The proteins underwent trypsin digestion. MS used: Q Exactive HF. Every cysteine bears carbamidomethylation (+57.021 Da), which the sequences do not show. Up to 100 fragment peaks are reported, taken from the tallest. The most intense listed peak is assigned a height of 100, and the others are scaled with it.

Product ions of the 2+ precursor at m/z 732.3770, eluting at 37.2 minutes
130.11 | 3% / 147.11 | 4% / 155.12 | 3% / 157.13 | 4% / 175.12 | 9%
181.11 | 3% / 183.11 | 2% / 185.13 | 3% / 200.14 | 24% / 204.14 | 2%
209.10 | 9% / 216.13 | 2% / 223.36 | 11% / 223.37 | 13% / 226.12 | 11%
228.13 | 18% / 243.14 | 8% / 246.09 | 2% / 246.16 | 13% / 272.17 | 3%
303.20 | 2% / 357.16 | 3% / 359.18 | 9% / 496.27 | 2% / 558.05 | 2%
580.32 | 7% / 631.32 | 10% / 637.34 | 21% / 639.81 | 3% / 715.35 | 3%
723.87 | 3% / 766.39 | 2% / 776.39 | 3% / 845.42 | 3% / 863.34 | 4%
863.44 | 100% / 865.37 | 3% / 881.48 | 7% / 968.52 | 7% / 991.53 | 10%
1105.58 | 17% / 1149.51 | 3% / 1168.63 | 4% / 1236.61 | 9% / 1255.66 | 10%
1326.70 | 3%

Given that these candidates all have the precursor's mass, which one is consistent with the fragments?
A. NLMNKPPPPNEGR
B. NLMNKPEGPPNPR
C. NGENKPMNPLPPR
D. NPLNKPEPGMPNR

B
Matches among the b and y ions: 9 for A, 12 for B, 2 for C and 1 for D.

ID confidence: firm, 99%
Matched peaks:
175.12: y1
200.14: a2
228.13: b2
243.14: NK internal
246.09: MN internal
272.17: y2
359.18: b3
496.27: y9 2+
580.32: y5
637.34: y6
723.87: prec-NH3 2+
766.39: y7
845.42: y8-H2O
863.44: y8
991.53: y9
1105.58: y10
1236.61: y11